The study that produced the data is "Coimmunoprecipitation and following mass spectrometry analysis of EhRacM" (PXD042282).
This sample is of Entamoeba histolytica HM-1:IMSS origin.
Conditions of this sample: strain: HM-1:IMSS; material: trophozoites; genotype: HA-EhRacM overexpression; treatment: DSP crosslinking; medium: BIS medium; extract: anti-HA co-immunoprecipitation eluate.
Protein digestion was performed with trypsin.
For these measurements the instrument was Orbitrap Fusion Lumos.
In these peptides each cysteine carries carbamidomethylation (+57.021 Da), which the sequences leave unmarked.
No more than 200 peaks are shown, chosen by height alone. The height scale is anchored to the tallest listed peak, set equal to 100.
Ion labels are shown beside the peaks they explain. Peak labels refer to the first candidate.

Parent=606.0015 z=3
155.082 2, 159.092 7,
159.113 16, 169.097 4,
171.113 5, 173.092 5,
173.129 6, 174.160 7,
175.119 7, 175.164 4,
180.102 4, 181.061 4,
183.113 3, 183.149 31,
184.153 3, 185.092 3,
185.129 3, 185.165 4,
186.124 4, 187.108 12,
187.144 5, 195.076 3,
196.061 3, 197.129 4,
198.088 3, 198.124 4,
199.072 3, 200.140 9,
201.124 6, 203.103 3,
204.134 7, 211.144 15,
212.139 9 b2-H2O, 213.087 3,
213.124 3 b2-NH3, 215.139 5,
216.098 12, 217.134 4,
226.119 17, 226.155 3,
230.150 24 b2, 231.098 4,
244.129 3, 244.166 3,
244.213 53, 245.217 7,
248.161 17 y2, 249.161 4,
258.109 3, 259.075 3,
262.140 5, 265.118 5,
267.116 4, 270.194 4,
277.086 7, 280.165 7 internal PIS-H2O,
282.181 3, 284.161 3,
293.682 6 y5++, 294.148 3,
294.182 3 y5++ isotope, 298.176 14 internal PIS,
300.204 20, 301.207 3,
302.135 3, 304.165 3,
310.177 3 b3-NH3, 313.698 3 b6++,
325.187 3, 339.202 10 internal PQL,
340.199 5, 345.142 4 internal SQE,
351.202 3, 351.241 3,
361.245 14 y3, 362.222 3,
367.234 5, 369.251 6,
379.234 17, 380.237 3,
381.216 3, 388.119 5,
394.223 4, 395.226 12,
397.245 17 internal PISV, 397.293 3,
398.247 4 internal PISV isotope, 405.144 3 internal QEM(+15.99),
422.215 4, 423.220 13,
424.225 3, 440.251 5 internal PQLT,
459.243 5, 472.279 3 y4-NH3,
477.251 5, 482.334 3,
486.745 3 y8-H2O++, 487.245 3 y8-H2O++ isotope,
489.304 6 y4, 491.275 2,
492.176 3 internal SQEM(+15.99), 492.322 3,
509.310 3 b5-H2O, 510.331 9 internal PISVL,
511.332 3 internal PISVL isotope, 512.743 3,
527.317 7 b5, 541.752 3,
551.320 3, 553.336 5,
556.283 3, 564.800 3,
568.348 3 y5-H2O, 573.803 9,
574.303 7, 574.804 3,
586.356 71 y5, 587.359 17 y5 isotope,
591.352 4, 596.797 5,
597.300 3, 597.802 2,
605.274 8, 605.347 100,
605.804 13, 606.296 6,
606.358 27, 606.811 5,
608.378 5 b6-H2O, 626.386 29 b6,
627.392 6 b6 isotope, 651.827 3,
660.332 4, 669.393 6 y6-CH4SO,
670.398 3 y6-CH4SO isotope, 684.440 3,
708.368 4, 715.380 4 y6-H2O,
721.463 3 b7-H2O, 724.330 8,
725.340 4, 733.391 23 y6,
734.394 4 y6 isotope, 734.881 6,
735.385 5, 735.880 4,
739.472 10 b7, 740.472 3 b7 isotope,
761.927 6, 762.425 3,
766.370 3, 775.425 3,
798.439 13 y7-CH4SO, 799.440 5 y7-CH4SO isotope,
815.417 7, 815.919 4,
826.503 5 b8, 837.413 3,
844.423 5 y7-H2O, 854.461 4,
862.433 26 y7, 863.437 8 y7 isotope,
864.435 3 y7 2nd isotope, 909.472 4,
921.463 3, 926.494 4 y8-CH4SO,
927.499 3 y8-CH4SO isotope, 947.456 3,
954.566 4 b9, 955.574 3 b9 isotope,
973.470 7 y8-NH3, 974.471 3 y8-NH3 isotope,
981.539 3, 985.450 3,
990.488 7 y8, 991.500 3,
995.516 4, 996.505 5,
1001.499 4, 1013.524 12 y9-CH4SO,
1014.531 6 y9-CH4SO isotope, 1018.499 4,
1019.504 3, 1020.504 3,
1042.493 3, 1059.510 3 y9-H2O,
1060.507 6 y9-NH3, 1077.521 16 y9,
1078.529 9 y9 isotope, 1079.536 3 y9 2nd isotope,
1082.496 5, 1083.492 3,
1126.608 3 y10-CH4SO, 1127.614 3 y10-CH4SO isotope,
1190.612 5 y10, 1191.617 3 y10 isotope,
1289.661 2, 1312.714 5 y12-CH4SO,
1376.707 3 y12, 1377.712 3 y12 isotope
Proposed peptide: TKPISVLSQEM(+15.99)PQLTK (confidence 99%)
Mods: oxidation on M11
Formula: C79H138N20O26S
Matched intensity: 39%
Cleavages seen: 12 of 15
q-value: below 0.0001
Protein: Serine-threonine kinase receptor-associated protein (EHI_118720, C4LYM0)
Position in protein: 141-156
Organism: Entamoeba histolytica
Measured neutral mass: 1814.983 Da
Order taken from the database: T1-K2, P3-I4, T15-K16